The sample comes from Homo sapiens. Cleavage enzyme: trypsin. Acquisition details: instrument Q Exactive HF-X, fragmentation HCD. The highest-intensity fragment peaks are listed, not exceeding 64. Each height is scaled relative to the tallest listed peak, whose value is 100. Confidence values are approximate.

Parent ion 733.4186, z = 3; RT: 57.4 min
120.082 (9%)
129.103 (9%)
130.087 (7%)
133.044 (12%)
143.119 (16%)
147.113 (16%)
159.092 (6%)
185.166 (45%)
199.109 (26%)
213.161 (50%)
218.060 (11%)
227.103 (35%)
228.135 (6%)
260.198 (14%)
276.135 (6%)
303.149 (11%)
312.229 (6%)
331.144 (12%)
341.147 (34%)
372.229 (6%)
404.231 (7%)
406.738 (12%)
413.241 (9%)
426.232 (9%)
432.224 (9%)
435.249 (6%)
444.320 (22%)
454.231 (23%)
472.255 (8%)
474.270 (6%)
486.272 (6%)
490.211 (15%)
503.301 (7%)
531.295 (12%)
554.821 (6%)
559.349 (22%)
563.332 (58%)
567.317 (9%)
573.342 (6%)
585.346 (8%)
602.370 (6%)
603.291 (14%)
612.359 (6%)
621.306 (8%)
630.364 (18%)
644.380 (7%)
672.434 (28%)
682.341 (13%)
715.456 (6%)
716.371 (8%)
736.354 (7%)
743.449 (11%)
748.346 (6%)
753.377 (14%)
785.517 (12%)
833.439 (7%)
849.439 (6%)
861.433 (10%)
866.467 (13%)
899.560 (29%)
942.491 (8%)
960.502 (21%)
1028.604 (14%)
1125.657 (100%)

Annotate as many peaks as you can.
147.113 is y1, 260.198 is y2, 444.320 is y4, 559.349 is y5, 672.434 is y6, 785.517 is y7, 899.560 is y8, 1028.604 is y9, 1125.657 is y10, 563.332 is y10(2+), 213.161 is b2, 312.229 is b3, 573.342 is b6, 630.364 is b7, 743.449 is b8, 960.502 is b10, 129.103 is y1-H2O, 130.087 is y1-NH3, 554.821 is y10-NH3(2+), 612.359 is b7-H2O, 942.491 is b10-H2O, 185.166 is a2, 602.370 is a7, 715.456 is a8, 199.109 is internal PE-CO, 218.060 is internal C(cam)G, 227.103 is internal PE, 228.135 is internal NL, 331.144 is internal GLC(cam), 341.147 is internal PEN, 413.241 is internal LIDA, 454.231 is internal IPEN, 567.317 is internal PENLI, 682.341 is internal PENLID, 120.082 is immonium F, 133.044 is immonium C(cam)

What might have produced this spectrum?
1. VLVGGFGLC(cam)GIPENLIDALLK, probability 0.99

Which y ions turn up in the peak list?
y1, y2, y4, y5, y6, y7, y8, y9 and y10.

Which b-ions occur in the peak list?
b2, b3, b6, b7, b8 and b10.

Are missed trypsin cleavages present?
None present.